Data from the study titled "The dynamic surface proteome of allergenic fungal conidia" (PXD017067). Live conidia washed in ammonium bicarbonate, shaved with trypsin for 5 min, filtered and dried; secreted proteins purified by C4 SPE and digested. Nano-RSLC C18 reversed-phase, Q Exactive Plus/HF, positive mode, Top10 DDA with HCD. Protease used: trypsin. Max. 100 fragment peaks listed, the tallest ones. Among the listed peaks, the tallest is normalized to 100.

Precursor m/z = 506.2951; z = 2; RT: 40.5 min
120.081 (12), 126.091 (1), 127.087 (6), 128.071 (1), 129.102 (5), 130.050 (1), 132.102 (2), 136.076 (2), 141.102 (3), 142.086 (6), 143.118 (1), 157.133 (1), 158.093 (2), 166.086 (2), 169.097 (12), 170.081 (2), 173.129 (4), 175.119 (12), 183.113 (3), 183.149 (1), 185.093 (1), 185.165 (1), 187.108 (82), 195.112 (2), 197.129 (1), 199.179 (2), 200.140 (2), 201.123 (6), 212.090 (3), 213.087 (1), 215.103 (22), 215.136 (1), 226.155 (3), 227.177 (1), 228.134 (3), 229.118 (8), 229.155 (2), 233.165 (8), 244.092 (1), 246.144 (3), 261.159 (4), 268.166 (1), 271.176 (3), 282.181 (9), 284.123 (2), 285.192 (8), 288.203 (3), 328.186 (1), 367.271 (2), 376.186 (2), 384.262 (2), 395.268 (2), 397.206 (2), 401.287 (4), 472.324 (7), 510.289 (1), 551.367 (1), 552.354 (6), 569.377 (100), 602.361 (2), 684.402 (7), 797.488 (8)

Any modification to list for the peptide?
None.

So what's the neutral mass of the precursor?
It is 1010.576 Da, since (m/z − 1.00728) × 2 gives that value.

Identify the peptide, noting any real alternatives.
{"DVLDPALLR": "very strong, 99%"}

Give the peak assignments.
175.119 y1, 288.203 y2, 401.287 y3, 472.324 y4, 569.377 y5, 285.192 y5(2+), 684.402 y6, 797.488 y7, 215.103 b2, 328.186 b3, 158.093 y1-NH3, 271.176 y2-NH3, 384.262 y3-NH3, 552.354 y5-NH3, 187.108 a2, 141.102 internal PA-CO, 169.097 internal PA, 185.093 internal DP-CO, 199.179 internal LL-CO, 201.123 internal LD-CO, 213.087 internal DP, 227.177 internal LL, 229.118 internal LD, 282.181 internal PAL, 284.123 internal DPA, 395.268 internal PALL, 397.206 internal LDPA

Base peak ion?
m/z 569.377 represents y5, namely the last 5 residues (PALLR), charge 1+.